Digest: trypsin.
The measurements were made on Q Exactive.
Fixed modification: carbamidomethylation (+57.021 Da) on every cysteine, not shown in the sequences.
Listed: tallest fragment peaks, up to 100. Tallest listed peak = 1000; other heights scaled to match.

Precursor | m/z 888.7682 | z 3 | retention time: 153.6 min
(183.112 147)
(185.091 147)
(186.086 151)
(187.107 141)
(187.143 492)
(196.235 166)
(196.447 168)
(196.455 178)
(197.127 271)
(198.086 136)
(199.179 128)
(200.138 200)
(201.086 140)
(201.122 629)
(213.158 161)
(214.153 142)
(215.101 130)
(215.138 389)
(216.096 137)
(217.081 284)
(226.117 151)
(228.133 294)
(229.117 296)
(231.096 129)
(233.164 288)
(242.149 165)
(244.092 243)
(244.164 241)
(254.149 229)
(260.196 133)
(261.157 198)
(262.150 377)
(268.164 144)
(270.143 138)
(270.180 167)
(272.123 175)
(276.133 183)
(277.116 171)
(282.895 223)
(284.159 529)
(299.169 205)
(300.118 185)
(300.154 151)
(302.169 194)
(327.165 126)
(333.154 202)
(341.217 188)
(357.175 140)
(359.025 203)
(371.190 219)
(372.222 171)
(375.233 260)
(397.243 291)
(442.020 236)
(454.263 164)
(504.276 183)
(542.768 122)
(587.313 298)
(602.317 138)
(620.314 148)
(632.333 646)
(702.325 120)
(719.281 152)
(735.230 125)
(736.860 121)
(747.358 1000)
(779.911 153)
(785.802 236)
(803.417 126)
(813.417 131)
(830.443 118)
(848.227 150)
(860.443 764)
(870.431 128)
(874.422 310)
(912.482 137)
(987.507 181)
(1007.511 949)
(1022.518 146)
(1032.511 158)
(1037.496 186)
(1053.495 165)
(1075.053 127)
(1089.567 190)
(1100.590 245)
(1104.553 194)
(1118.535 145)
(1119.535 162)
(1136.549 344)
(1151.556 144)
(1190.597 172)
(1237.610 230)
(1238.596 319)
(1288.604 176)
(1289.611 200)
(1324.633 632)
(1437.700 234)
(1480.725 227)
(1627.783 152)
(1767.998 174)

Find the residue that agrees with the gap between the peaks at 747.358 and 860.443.
The interval measures 113.085 and matches leucine or isoleucine (L/I), residue mass 113.084.

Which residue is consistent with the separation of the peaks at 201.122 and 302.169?
For a gap of 101.047, the match is threonine (T), with residue mass 101.048.

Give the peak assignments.
262.150,y2 +SR
375.233,y3 +L
504.276,y4 +E
632.333,y5 +Q
747.358,y6 +D
860.443,y7 +I
1007.511,y8 +F
1136.549,y9 +E
1237.610,y10 +T
1324.633,y11 +S
1480.725,y13 +GV
1627.783,y14 +F
201.122,b2 +SL
302.169,b3 +T
1037.496,b10
1118.535,y9-H2O
1119.535,y9-NH3
183.112,b2-H2O
284.159,b3-H2O
397.243,b4-H2O
454.263,b5-H2O
272.123,int(AEA)
276.133,int(AFG)
357.175,int(IDQ)
371.190,int(QEL)

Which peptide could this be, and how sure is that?
SLTLGYMAEAFGVSTEFIDQELSR, firm

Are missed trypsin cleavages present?
The peptide contains none.

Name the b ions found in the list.
b2, b3 and b10.